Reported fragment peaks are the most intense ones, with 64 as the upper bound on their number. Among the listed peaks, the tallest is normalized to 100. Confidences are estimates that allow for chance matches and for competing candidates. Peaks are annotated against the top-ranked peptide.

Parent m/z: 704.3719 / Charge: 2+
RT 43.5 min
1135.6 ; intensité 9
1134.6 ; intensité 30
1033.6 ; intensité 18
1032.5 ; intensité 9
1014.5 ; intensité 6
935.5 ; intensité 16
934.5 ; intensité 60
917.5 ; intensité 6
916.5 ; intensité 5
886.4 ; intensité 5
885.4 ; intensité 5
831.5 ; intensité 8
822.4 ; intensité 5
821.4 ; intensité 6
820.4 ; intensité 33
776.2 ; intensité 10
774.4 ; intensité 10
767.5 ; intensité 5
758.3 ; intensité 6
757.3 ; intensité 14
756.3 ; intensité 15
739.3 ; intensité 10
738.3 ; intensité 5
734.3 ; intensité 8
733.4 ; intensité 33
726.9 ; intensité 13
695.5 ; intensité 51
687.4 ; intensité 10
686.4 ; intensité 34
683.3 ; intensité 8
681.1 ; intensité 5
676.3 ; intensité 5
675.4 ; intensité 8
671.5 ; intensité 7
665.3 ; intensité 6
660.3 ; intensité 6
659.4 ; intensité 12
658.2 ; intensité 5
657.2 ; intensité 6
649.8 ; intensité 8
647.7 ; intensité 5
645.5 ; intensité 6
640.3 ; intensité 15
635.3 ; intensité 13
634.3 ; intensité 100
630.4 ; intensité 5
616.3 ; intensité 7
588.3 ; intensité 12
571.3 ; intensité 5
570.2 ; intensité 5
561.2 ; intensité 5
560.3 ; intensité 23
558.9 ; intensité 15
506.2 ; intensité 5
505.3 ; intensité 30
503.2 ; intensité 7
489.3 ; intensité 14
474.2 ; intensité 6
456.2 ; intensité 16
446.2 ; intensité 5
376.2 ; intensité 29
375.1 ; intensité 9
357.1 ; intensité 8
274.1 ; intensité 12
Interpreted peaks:
ion	m/z
y(1) +K(tmt)	376.2
y(2) +E	505.3
y(3) +E	634.3
y(4) +V	733.4
y(5) +S	820.4
y(6) +N	934.5
y(7) +V	1033.6
y(8) +T	1134.6
b(2) +LC(cam)	274.1
b(3) +T	375.1
b(4) +V	474.2
b(5) +N	588.3
b(6) +S	675.4
b(7) +V	774.4
b(9) +EE	1032.5
y(3)-H2O	616.3
y(6)-H2O	916.5
y(6)-NH3	917.5
y(8)-H2O(2+)	558.9
b(3)-H2O	357.1
b(4)-H2O	456.2
b(5)-H2O	570.2
b(6)-H2O	657.2
b(7)-H2O	756.3
b(8)-H2O	885.4
b(8)-NH3	886.4
b(9)-H2O	1014.5
a(4)	446.2
a(5)	560.3
parent-H2O(2+)	695.5
y(2) iso1	506.2
y(3) iso1	635.3
b(6) iso1	676.3
y(4) iso1	734.3
y(5) iso1	821.4
y(6) iso1	935.5
y(8) iso1	1135.6
Top hit: LC(cam)TVNSVEEK(tmt)
Posterior probability: 99%
Mods: carbamidomethylation on C2 and a TMT 6/10/11-plex tag on K10; Molecular formula: C56[13C]4H103N14[15N]O21S; Calculated mass: 1406.7278 Da; Error: +1.0 ppm; Bonds covered: 8 of 9; Order not shown by the fragments: L1-C2

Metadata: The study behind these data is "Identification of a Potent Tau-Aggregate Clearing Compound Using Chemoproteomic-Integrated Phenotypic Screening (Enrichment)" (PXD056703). In terms of species, the sample is from Homo sapiens. Sample conditions: strain: SH-SY5Y; material: cell lysate; extract: streptavidin enrichment of probe-labelled proteins. The enzyme used for digestion was trypsin. The measurements used Orbitrap Fusion Lumos as the mass spectrometer and CID for fragmentation. Fragment m/z values are accurate only to about 0.5.